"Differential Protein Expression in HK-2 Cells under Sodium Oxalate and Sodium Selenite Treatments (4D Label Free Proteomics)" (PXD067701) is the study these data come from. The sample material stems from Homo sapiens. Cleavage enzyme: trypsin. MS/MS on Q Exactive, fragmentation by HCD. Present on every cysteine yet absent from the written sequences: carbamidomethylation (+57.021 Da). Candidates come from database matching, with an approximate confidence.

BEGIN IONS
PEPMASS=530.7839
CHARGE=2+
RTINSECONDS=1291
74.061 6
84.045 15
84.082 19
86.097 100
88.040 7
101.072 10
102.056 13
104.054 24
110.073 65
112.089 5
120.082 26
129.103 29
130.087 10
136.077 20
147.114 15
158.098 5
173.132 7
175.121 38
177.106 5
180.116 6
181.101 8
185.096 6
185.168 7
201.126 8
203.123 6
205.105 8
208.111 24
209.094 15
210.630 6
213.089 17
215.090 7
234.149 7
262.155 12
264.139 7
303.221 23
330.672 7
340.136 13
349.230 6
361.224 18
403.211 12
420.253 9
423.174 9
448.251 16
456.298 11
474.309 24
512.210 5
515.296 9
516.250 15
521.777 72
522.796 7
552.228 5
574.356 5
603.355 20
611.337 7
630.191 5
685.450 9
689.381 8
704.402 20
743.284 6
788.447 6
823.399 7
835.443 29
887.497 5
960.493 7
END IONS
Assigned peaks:
y1	175.121
y2	262.155
y3	361.224
y4	474.309
y5	603.355
y6	704.402
y7	835.443
y4-H2O	456.298
b2-H2O	208.111
b2-NH3	209.094
b3-NH3	340.136
a1	101.072
prec-H2O(2+)	521.777
imm T	74.061
imm E-H2O	84.045
imm L/I	86.097
imm E	102.056
imm M	104.054
imm R-NH3	112.089
Best hit: QPMTEIVSR [very strong, 99%]
Intensity explained: 49% | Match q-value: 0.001 | Observed mass: 1059.553 Da | Cleavage: one end was not made by the enzyme | Residues the ladder does not order: Q1-P2